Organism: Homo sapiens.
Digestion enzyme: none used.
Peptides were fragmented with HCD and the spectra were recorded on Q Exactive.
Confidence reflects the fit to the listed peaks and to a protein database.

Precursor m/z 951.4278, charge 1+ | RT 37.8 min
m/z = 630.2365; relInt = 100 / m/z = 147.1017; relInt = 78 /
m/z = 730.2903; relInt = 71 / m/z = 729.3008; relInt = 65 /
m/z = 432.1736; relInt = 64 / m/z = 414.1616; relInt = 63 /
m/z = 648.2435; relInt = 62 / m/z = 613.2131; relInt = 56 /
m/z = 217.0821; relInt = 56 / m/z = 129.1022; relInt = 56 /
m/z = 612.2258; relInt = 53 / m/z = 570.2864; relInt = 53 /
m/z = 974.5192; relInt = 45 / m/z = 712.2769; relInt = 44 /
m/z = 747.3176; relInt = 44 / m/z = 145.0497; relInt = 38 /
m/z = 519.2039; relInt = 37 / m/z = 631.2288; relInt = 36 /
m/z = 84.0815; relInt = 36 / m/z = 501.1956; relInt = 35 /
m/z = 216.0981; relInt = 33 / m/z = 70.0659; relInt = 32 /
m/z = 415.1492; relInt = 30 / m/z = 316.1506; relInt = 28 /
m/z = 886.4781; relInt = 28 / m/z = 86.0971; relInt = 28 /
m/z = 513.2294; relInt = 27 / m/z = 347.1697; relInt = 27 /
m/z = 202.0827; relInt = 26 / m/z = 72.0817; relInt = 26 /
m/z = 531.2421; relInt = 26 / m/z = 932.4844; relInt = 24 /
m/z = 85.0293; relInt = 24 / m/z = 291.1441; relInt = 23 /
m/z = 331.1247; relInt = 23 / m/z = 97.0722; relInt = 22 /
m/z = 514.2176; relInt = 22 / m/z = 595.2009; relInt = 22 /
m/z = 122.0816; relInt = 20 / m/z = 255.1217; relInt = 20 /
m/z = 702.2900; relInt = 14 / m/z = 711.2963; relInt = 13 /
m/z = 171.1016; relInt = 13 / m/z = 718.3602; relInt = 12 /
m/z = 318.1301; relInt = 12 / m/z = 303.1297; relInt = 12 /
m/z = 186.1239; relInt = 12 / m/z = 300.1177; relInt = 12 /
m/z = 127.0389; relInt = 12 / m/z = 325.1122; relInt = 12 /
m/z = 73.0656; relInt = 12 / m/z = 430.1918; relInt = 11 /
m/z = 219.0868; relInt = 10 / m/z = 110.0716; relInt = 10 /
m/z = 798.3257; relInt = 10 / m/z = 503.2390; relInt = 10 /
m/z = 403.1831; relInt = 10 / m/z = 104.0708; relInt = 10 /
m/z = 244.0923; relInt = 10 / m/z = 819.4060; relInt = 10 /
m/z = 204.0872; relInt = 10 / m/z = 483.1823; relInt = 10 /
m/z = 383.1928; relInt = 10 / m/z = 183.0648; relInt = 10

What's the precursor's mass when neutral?
950.421 Da, found by subtracting 1.00728 from the m/z and multiplying the difference by 1.

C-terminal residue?
Valine, i.e. V.

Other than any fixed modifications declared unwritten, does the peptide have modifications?
No reportable modification.

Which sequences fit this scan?
  SETNSEVSV | 99%

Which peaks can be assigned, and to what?
imm. V 72.0817
b2 217.0821
TNS internal 303.1297
SEV internal 316.1506
b3 318.1301
NSE internal 331.1247
SEVS internal 403.1831
b4-H2O 414.1616
b4-NH3 415.1492
NSEV internal 430.1918
b4 432.1736
b5-H2O 501.1956
b5 519.2039
b6-H2O 630.2365
b6 648.2435
b7-H2O 729.3008
b7-NH3 730.2903
b7 747.3176

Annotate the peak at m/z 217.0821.
It is b2 at m/z 217.0821: the first 2 residues (SE), charge 1+.